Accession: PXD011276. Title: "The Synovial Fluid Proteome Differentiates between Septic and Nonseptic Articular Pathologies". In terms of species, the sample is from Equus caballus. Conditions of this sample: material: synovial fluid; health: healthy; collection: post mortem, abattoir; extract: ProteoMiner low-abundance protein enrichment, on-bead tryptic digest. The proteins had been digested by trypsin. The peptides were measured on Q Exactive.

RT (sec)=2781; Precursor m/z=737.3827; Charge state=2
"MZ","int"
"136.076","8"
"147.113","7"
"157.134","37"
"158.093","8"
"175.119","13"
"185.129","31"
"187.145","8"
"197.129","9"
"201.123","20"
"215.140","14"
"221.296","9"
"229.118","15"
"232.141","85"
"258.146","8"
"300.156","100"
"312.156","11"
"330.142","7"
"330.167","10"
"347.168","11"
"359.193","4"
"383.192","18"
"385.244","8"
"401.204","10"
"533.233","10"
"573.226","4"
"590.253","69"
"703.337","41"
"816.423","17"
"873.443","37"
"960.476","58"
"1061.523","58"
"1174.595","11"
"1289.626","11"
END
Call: IADLTSGLIGGEDGR
Probability correct: 0.99
Competing matches: nothing close
Modified residues: none
Precursor mass error: +2.6 ppm
Bonds covered: 12 of 14
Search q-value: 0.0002
Protein's organism: Equus caballus
Stretches of unproven order: I1-A2, G11-E12
Identified fragments: a2+ = 157.134, y1-NH3+ = 158.093, y1+ = 175.119, b2+ = 185.129, internal LT-CO = 187.145, internal LT-H2O = 197.129, internal DL-CO = 201.123, internal LT = 215.140, internal DL = 229.118, y2+ = 232.141, internal SGL = 258.146, b3+ = 300.156, internal DLT-H2O = 312.156, y3-NH3+ = 330.142, internal DLT = 330.167, y3+ = 347.168, internal LTSG = 359.193, internal ADLT = 401.204, y5+ = 533.233, y6-NH3+ = 573.226, y6+ = 590.253, y7+ = 703.337, y8+ = 816.423, y9+ = 873.443, y10+ = 960.476, y11+ = 1061.523, y13+ = 1289.626